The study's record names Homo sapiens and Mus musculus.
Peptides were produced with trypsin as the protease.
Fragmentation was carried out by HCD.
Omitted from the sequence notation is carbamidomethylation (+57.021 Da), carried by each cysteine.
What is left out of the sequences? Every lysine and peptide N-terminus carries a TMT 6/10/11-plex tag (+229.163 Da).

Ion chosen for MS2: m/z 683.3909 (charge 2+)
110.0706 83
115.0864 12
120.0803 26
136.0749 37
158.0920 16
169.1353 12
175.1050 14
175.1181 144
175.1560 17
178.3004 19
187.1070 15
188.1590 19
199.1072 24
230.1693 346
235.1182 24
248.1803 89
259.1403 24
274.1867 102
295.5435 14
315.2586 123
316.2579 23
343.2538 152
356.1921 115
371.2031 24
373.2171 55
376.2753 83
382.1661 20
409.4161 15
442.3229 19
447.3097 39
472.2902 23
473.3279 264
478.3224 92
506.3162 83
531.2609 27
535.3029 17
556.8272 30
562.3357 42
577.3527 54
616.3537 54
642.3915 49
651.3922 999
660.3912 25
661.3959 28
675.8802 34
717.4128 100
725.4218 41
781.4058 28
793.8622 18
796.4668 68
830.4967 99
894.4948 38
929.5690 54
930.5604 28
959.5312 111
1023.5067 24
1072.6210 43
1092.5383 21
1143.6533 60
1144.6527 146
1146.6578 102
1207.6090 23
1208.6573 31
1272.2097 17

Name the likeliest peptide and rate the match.
LYAM[+15.9949]GLVPTR (0.99)

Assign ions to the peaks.
651.39: p-CH4SO++
230.17: whole tag
343.25: b1
175.12: y1
315.26: a1
356.19: y3-NH3
959.53: y9-CH4SO
717.41: b5-CH4SO
830.50: b6-CH4SO
478.32: a2
506.32: b2
796.47: y8-CH4SO
373.22: y3
577.35: b3
929.57: b7-CH4SO
642.39: y6
894.49: b6
136.07: imm Y
781.41: b5
660.39: b4-CH4SO
259.14: y2-NH3
472.29: y4
158.09: y1-NH3

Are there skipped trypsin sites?
Count: 0.

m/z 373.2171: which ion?
m/z 373.2171 = y3; the last 3 residues (PTR), charge 1+.

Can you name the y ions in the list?
y1, y3, y4 and y6.

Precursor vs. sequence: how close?
Taking 683.3917 as the calculated m/z, the error equals -1.2 ppm.